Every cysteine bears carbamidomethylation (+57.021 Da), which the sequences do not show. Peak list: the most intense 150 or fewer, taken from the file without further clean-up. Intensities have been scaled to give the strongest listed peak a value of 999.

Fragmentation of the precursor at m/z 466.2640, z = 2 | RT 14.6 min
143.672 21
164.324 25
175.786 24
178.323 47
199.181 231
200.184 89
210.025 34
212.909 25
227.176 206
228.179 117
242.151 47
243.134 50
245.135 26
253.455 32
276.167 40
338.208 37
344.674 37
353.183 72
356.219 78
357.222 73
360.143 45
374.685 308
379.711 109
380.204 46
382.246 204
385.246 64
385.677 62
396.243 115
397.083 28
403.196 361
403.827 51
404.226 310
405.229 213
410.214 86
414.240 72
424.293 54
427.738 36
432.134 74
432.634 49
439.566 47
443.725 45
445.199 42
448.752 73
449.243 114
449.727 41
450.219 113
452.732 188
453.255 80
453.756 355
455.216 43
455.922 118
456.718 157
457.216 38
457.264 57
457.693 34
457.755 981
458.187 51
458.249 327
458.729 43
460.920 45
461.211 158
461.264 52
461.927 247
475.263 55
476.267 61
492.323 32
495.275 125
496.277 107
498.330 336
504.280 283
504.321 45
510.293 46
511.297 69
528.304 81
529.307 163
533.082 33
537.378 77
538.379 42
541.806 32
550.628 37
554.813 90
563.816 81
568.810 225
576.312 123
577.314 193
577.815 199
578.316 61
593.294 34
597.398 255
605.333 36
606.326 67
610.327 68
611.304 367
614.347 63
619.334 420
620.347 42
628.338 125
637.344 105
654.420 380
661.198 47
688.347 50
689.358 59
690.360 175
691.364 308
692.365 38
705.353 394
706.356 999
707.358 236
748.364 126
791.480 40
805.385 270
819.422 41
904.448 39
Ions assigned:
276.167 y2 +TR
404.226 y4 +GA
475.263 y5 +A
576.312 y6 +T
705.353 y7 +E
353.183 y7++
227.176 b2 +LI
356.219 b3 +E
457.264 b4 +T
528.304 b5 +A
338.208 b3-H2O
510.293 b5-H2O
199.181 a2
457.755 precursor-NH3++
Best match: LIETAGATR
Estimated probability: 55%
Alternatives: none
Observed mass: 930.513 Da

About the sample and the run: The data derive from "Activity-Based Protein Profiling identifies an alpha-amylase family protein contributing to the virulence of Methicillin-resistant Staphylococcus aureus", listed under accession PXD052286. Organism(s): Staphylococcus aureus. Activity-based protein profiling was used to find active retaining glycosidases in methicillin-resistant Staphylococcus aureus as possible drug targets. Live USA300 JE2 cells were labelled with a cocktail of three biotinylated glycosidase probes or with DMSO vehicle, in three biological replicates, and the probe-bound proteins were enriched on streptavidin and identified by LC-MS/MS. Candidate enzymes were then tested by CRISPRi silencing for growth, biofilm formation and virulence. Sample details: strain: USA300 JE2; material: cells; medium: tryptic soy agar with 100 mM MgCl2; time: 24 h growth; extract: streptavidin enrichment of probe-labelled proteins. Proteolysis was carried out with trypsin. For these measurements the instrument was LTQ Orbitrap and fragmentation was done by CID.